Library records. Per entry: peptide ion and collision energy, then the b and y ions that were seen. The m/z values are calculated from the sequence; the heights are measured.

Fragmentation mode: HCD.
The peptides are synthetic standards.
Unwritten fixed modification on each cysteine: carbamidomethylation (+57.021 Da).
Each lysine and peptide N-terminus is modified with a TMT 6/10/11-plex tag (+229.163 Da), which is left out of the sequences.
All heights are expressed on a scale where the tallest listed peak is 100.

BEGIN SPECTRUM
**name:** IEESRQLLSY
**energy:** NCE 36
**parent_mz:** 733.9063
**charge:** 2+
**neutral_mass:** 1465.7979
Product m/z, Intensity, assignment
182.0812, 42, y1
269.1132, 50, y2
343.2543, 67, b1
422.7399, 75, b5++
472.2969, 67, b2
486.7692, 42, b6++
543.3113, 42, b7++
599.8533, 67, b8++
601.3395, 100, b3
643.3693, 50, b9++
688.3715, 42, b4
844.4726, 25, b5
866.4730, 92, y7
995.5156, 50, y8
1124.5582, 100, y9
END SPECTRUM

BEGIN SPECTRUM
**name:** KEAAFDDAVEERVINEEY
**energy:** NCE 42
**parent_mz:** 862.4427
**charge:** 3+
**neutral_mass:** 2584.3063
Product m/z, Intensity, assignment
182.0812, 20, y1
294.2177, 8, b1++
311.1237, 1, y2
358.7390, 55, b2++
394.2575, 41, b3++
429.7761, 25, b4++
503.3103, 8, b5++
560.8238, 33, b6++
587.4281, 9, b1
618.3373, 100, b7++
653.8558, 44, b8++
703.3900, 14, b9++
767.9113, 9, b10++
787.5078, 6, b3
832.4326, 5, b11++
858.5449, 5, b4
910.4832, 2, b12++
922.4629, 5, y7
1051.5055, 8, y8
1120.6403, 4, b6
1180.5481, 4, y9
1235.6672, 6, b7
1279.6165, 4, y10
1306.7043, 2, b8
1350.6536, 9, y11
1465.6805, 3, y12
END SPECTRUM

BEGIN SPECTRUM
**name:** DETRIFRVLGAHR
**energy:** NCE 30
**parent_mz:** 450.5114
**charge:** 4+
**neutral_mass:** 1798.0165
Product m/z, Intensity, assignment
175.1190, 24, y1
220.6219, 1, y4++
312.1779, 2, y2
345.1971, 15, b1
366.1979, 4, b4++
383.2150, 6, y3
416.2417, 1, b8+++
422.7399, 2, b5++
440.2365, 13, y4
442.6020, 100, y11+++
474.2397, 36, b2
478.2829, 7, y8++
485.6161, 18, y12+++
496.2741, 2, b6++
496.6226, 3, b11+++
534.8249, 9, y9++
542.3089, 28, b12+++
553.3205, 5, y5
574.3247, 1, b7++
652.3889, 2, y6
744.4302, 2, b11++
END SPECTRUM

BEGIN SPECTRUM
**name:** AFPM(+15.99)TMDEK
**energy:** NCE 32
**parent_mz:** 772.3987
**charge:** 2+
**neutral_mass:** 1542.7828
Product m/z, Intensity, assignment
301.2073, 84, b1
376.2757, 26, y1
448.2757, 100, b2
505.3183, 62, y2
545.3285, 3, b3
548.7645, 6, y7++
620.3453, 13, y3
622.2986, 4, y8++
751.3857, 19, y4
852.4334, 18, y5
1039.4790, 4, b7
1096.5216, 17, y7
1168.5216, 3, b8
1243.5900, 4, y8
END SPECTRUM

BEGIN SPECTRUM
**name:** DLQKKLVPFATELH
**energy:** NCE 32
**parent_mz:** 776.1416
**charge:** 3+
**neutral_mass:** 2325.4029
Product m/z, Intensity, assignment
156.0768, 100, y1
269.1608, 21, y2
345.1971, 5, b1
398.2034, 3, y3
458.2812, 1, b2
472.3025, 1, b4++
499.2511, 3, y4
570.2882, 2, y5
650.9315, 5, b5++
707.4734, 18, b6++
757.0077, 50, b7++
805.5341, 1, b8++
814.4094, 7, y7
879.0682, 5, b9++
914.5868, 8, b10++
943.5977, 2, b4
965.1107, 7, b11++
991.6138, 1, y13++
1029.6320, 34, b12++
1086.1740, 21, b13++
1513.0081, 2, b7
END SPECTRUM

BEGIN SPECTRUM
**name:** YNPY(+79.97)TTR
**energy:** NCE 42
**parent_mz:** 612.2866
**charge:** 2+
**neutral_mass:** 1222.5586
Product m/z, Intensity, assignment
175.1190, 80, y1
276.1666, 11, y2
359.1520, 2, y5++
377.2143, 5, y3
393.2336, 42, b1
507.2765, 100, b2
604.3292, 6, b3
717.2968, 31, y5
831.3397, 16, y6
847.3589, 9, b4
948.4066, 3, b5
END SPECTRUM

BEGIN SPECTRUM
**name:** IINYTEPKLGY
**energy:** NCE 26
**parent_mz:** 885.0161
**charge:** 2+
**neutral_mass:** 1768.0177
Product m/z, Intensity, assignment
343.2543, 50, b1
765.9684, 50, b9++
806.4974, 100, y5
963.5349, 100, b6
1426.7780, 50, y10
END SPECTRUM

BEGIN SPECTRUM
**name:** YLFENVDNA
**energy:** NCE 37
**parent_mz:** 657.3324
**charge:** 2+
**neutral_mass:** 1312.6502
Product m/z, Intensity, assignment
204.0979, 14, y2
319.1248, 4, y3
393.2336, 40, b1
506.3176, 87, b2
653.3860, 79, b3
782.4286, 81, b4
896.4716, 100, b5
995.5400, 6, b6
1110.5669, 12, b7
END SPECTRUM

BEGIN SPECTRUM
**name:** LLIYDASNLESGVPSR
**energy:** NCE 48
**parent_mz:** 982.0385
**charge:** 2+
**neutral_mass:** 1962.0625
Product m/z, Intensity, assignment
175.1190, 28, y1
262.1510, 3, y2
343.2543, 100, b1
359.2037, 22, y3
456.3383, 55, b2
458.2722, 4, y4
515.2936, 5, y5
569.4224, 21, b3
602.3256, 11, y6
731.3682, 1, y7
732.4857, 4, b4
844.4523, 1, y8
847.5127, 15, b5
918.5498, 3, b6
958.4952, 1, y9
1005.5818, 2, b7
1116.5643, 5, y11
1119.6248, 2, b8
END SPECTRUM

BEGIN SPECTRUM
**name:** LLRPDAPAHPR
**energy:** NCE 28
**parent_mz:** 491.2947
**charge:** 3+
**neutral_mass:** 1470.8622
Product m/z, Intensity, assignment
175.1190, 6, y1
272.1717, 7, y2
289.1639, 4, y5++
306.7234, 16, b3++
343.2543, 3, b1
409.2306, 2, y3
412.7632, 100, b5++
430.7223, 2, y8++
448.2818, 13, b6++
456.3383, 2, b2
480.2677, 4, y4
532.3267, 2, b8++
565.3149, 3, y10++
577.3205, 16, y5
600.8561, 21, b9++
648.3576, 40, y6
860.4373, 7, y8
1063.6461, 2, b8
END SPECTRUM

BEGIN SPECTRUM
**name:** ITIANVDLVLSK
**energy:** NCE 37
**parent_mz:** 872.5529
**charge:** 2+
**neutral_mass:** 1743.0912
Product m/z, Intensity, assignment
343.2543, 91, b1
376.2757, 61, y1
444.3019, 100, b2
463.3078, 85, y2
557.3860, 65, b3
576.3918, 79, y3
628.4232, 57, b4
675.4603, 34, y4
742.4661, 58, b5
788.5443, 55, y5
841.5345, 30, b6
903.5712, 38, y6
956.5614, 74, b7
1002.6396, 16, y7
1069.6455, 36, b8
1116.6826, 22, y8
1168.7139, 30, b9
1187.7197, 31, y9
1281.7980, 10, b10
1300.8037, 11, y10
1368.8300, 4, b11
1401.8514, 22, y11
END SPECTRUM

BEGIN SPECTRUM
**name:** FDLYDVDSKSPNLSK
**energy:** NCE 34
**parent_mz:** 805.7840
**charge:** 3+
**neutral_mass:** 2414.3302
Product m/z, Intensity, assignment
376.2757, 18, y1
377.2386, 16, b1
463.3078, 18, y2
492.2656, 57, b2
576.3918, 7, y3
605.3496, 14, b3
616.3923, 7, y7++
659.9084, 100, y8++
690.4348, 5, y4
717.4219, 9, y9++
766.9561, 41, y10++
768.4130, 7, b4
771.4162, 18, b9++
787.4875, 36, y5
814.9323, 20, b10++
824.4695, 9, y11++
874.5195, 14, y6
883.4399, 25, b5
906.0012, 7, y12++
920.4801, 5, b12++
962.5432, 14, y13++
977.0221, 5, b13++
982.5083, 5, b6
1020.0567, 7, y14++
1020.5381, 7, b14++
1097.5353, 18, b7
END SPECTRUM

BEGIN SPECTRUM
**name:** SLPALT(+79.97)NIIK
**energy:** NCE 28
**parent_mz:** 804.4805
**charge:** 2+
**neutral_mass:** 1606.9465
Product m/z, Intensity, assignment
317.2022, 25, b1
376.2757, 53, y1
430.2863, 100, b2
489.3598, 31, y2
527.3391, 3, b3
589.8410, 11, y8++
598.3762, 13, b4
602.4438, 7, y3
646.3831, 5, y9++
711.4603, 17, b5
716.4868, 51, y4
897.5008, 4, y5
1006.5172, 2, b7
1010.5848, 2, y6
1119.6012, 12, b8
1178.6747, 37, y8
1232.6853, 11, b9
1291.7588, 3, y9
END SPECTRUM

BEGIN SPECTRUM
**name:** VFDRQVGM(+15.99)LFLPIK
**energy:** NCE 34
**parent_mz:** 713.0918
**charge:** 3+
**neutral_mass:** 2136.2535
Product m/z, Intensity, assignment
293.7099, 25, y3++
329.2386, 8, b1
350.2520, 3, y4++
374.2212, 6, b4++
376.2757, 28, y1
438.2505, 3, b5++
489.3598, 8, y2
516.2954, 3, b7++
586.4125, 100, y3
589.8131, 8, b8++
591.3340, 14, b3
646.3552, 14, b9++
699.4966, 17, y4
719.8893, 31, b10++
773.9707, 8, y11++
776.4314, 31, b11++
846.5651, 6, y5
905.0184, 3, y13++
END SPECTRUM